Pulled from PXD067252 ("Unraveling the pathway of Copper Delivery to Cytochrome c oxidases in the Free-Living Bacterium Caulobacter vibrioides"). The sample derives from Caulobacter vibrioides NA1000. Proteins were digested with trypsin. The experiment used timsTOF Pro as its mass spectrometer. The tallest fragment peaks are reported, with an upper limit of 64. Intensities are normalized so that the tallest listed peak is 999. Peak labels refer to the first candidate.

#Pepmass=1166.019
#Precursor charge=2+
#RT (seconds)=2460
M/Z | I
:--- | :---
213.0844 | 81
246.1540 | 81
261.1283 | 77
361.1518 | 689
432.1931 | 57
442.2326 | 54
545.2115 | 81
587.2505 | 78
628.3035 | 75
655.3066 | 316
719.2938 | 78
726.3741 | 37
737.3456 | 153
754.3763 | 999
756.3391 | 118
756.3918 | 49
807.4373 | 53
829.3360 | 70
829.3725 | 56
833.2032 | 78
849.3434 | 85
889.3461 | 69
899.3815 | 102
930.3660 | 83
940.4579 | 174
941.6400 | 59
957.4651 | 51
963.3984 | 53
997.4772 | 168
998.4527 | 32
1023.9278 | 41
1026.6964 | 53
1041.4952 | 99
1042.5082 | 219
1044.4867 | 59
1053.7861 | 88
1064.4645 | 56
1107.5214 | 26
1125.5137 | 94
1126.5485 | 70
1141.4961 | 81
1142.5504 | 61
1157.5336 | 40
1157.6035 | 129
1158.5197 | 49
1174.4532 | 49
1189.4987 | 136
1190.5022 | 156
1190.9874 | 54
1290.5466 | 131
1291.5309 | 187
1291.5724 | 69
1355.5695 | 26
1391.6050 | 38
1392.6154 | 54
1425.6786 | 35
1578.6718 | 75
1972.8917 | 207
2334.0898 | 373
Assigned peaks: y3 at 361.1518, y8 at 849.3434, y10 at 963.3984, y12 at 1189.4987, y13 at 1290.5466, y14 at 1391.6050, b2 at 213.0844, b6 at 655.3066, b7 at 754.3763, b8 at 940.4579, b9 at 1041.4952, b10 at 1142.5504, b13 at 1425.6786, y9-NH3 at 889.3461, b7-NH3 at 737.3456, b10-NH3 at 1125.5137, y12 M+1 at 1190.5022, y14 M+1 at 1392.6154
Possible peptides: {"DPSQNIVWTTPEGGGGPNYPNM": "90%"}
Mods: none
Formula: C101H147N27O35S
Cleavages seen: 10 of 21
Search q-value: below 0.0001
From protein: Electron transfer flavoprotein-ubiquinone oxidoreductase (fzeA, A0A0H3C7Z9)
Species: Caulobacter vibrioides
Precursor neutral mass: 2330.023 Da